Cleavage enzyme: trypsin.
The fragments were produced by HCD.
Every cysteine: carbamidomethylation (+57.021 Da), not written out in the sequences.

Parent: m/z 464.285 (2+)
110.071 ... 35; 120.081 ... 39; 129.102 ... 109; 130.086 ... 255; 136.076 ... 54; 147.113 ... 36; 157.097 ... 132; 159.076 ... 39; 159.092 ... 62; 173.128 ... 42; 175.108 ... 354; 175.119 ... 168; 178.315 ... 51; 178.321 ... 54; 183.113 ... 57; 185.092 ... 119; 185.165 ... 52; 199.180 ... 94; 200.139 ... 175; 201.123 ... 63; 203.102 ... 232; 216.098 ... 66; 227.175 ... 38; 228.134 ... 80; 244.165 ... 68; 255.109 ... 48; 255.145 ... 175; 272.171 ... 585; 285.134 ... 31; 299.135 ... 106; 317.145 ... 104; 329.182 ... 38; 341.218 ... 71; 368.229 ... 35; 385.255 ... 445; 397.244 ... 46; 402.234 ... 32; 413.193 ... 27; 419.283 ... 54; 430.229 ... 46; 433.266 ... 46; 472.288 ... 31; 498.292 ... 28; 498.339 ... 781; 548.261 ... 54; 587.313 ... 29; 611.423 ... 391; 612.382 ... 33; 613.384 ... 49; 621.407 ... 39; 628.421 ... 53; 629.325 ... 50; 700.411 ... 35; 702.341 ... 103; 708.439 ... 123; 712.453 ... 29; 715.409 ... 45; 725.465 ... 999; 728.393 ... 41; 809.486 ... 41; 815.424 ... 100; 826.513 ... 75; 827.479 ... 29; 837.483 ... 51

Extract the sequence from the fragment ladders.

The neutral mass calculated from the precursor m/z 464.285 and charge 2+ is 926.555 Da.

y ions read from the C-terminal end; the starting point is water plus a proton (19.018):
y1 175.119: +156.101 = R
y2 272.171: +97.052 = P
y3 385.255: +113.084 = L/I
y4 498.339: +113.084 = L/I
y5 611.423: +113.084 = L/I
y6 725.465: +114.042 = N
y7 826.513: +101.048 = T
From the last y ion up to MH+: 101.05 = T

b series, N-terminal residue first, counted from a proton (1.007):
b2 203.102: +202.095 = perhaps A + M, or T + T (order unknown)
b3 317.145: +114.043 = N
b4 430.229: +113.084 = L/I

Answer: the peptide is TTNLLLPR, with calculated mass 926.555 Da. The masses do not tell L from I, so that choice is not read from the ladders.

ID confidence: 99%
Interpreted peaks: {"y6": 725.465, "y4": 498.339, "y2": 272.171, "y3": 385.255, "y5": 611.423, "a2": 175.108, "b2": 203.102, "int. NL-CO": 200.139, "y2-NH3": 255.145, "y1": 175.119, "y6-NH3": 708.439, "b2-H2O": 185.092, "b3-H2O": 299.135, "b3": 317.145, "int. LL-CO": 199.180, "int. NL": 228.134, "y7": 826.513, "int. NLL": 341.218, "int. TN": 216.098, "b4": 430.229, "y7-NH3": 809.486, "int. LL": 227.175, "int. TNL": 329.182, "y3-NH3": 368.229, "a4": 402.234}